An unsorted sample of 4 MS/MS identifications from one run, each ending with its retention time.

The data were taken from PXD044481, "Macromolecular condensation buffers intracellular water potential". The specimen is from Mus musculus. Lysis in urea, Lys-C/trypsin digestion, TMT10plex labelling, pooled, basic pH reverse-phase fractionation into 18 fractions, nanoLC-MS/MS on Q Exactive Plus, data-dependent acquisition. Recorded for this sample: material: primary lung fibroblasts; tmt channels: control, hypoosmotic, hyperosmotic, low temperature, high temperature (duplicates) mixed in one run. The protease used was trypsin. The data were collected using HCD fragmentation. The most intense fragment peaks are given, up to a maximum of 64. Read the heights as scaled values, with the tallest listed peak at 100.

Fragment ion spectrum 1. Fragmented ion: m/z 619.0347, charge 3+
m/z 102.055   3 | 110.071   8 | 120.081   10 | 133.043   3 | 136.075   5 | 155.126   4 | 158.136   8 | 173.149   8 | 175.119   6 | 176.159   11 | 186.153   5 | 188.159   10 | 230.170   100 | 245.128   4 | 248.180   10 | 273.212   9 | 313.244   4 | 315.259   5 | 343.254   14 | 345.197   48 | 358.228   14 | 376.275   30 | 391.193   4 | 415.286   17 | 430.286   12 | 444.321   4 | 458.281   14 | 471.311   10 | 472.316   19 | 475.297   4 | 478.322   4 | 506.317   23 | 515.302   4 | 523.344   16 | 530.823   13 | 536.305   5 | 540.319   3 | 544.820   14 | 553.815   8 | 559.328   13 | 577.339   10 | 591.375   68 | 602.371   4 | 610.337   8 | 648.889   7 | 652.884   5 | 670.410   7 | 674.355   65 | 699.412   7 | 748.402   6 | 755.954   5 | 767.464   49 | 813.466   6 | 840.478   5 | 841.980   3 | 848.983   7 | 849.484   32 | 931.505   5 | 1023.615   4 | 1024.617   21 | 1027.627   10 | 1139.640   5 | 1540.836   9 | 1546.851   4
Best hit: [TMT6plex]-DITN[Deamidated]GK[TMT6plex]PFFK[TMT6plex] - 0.99
Annotation: 376.28 (y1+), 523.34 (y2+), 670.41 (y3+), 767.46 (y4+), 591.38 (y6++), 648.89 (y7++), 699.41 (y8++), 755.95 (y9++), 345.20 (b1+), 458.28 (b2+), 559.33 (b3+), 674.36 (b4+), 544.82 (b6++), 506.32 (y2-NH3+), 536.31 (b6-NH3++), 430.29 (a2+), 245.13 (PF internal), 415.29 (GK[TMT6plex] internal), 120.08 (immonium F), 230.17 (whole tag)
Elution time: 112.6 minutes

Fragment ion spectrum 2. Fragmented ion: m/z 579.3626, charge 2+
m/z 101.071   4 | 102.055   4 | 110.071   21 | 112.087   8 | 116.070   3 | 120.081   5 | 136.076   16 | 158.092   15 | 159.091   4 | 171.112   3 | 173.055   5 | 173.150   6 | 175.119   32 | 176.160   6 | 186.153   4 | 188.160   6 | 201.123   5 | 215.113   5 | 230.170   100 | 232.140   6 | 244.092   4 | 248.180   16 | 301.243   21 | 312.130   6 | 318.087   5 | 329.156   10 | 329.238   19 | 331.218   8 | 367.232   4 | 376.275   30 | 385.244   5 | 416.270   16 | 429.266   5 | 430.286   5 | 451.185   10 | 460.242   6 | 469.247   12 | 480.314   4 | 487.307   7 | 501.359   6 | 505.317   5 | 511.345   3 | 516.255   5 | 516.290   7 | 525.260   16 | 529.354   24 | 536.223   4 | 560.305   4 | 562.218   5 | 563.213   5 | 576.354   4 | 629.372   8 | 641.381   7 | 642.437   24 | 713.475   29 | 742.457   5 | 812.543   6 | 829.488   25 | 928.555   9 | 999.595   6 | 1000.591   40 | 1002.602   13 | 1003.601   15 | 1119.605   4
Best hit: [TMT6plex]-VSIIAVNGR - 0.99
Annotation: 175.12 (y1+), 232.14 (y2+), 516.29 (y5+), 629.37 (y6+), 742.46 (y7+), 829.49 (y8+), 329.24 (b1+), 416.27 (b2+), 529.35 (b3+), 642.44 (b4+), 713.48 (b5+), 812.54 (b6+), 158.09 (y1-NH3+), 215.11 (y2-NH3+), 329.16 (y3-NH3+), 511.35 (b3-H2O+), 301.24 (a1+), 501.36 (a3+), 385.24 (SIIA internal), 112.09 (immonium R-NH3), 230.17 (whole tag)
Elution time: 87.7 minutes

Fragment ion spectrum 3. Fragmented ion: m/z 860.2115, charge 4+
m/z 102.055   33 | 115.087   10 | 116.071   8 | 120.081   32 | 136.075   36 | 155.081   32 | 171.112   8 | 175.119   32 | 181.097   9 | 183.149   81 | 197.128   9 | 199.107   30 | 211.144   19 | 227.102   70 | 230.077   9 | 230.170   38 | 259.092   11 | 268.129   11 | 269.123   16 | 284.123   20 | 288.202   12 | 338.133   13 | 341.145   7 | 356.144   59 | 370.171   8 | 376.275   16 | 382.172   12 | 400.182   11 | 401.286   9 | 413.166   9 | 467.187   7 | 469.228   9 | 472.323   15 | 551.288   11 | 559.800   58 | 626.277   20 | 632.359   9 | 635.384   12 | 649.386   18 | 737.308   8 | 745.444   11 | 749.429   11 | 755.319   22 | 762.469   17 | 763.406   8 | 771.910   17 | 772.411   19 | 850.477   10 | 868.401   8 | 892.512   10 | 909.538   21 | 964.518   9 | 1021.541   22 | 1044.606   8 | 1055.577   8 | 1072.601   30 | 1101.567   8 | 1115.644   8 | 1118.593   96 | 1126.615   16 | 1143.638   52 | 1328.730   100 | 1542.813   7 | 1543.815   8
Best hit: QYK[TMT6plex]LFYAPTSGGPEELVPIPGNTNYAILR - 0.99
Annotation: 175.12 (y1+), 288.20 (y2+), 401.29 (y3+), 472.32 (y4+), 635.38 (y5+), 749.43 (y6+), 850.48 (y7+), 964.52 (y8+), 1021.54 (y9+), 1118.59 (y10+), 559.80 (y10++), 1328.73 (y12+), 649.39 (b3+), 762.47 (b4+), 909.54 (b5+), 1072.60 (b6+), 1143.64 (b7+), 1542.81 (b12+), 771.91 (b12++), 1101.57 (y10-NH3+), 551.29 (y10-NH3++), 632.36 (b3-NH3+), 745.44 (b4-NH3+), 892.51 (b5-NH3+), 1126.62 (b7-NH3+), 1044.61 (a6+), 1115.64 (a7+), 155.08 (GP internal), 171.11 (PT-CO internal), 181.10 (PT-H2O internal), 183.15 (PI-CO internal), 197.13 (VP internal), 199.11 (PT internal), 211.14 (PI internal), 227.10 (PE internal), 259.09 (EE internal), 269.12 (PGN internal), 284.12 (GPE internal), 338.13 (PEE-H2O internal), 341.15 (GGPE internal), 356.14 (PEE internal), 370.17 (PGNT internal), 400.18 (PTSGG internal), 413.17 (GPEE internal), 469.23 (PEEL internal), 102.06 (immonium E), 120.08 (immonium F), 136.08 (immonium Y), 230.17 (whole tag), 772.41 (b12++ isotope), 1543.82 (b12+ isotope)
Elution time: 142.8 minutes

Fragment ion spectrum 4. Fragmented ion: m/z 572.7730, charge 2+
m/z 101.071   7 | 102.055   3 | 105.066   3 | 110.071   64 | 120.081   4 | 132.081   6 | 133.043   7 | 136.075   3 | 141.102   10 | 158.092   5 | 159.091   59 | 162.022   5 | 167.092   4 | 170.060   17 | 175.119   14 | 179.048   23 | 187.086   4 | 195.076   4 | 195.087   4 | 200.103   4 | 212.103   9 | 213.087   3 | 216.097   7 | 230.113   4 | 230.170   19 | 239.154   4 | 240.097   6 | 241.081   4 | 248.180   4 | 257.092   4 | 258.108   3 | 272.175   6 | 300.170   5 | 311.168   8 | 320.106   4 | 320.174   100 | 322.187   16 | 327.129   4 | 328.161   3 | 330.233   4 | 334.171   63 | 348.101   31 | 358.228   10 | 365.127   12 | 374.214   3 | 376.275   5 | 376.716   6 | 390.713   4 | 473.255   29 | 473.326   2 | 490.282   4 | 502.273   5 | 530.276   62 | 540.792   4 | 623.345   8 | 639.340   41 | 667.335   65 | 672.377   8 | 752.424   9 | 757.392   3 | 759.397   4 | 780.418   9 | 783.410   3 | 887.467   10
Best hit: [TMT6plex]-QDGHLWC[Carbamidomethyl] - 0.95
Annotation: 179.05 (y1+), 365.13 (y2+), 358.23 (b1+), 473.26 (b2+), 530.28 (b3+), 667.34 (b4+), 334.17 (b4++), 780.42 (b5+), 390.71 (b5++), 330.23 (a1+), 639.34 (a4+), 752.42 (a5+), 167.09 (GH-CO internal), 195.09 (GH internal), 272.18 (LW-CO internal), 300.17 (LW internal), 101.07 (immonium Q), 110.07 (immonium H), 133.04 (immonium C(cam)), 159.09 (immonium W), 230.17 (whole tag)
Elution time: 73.0 minutes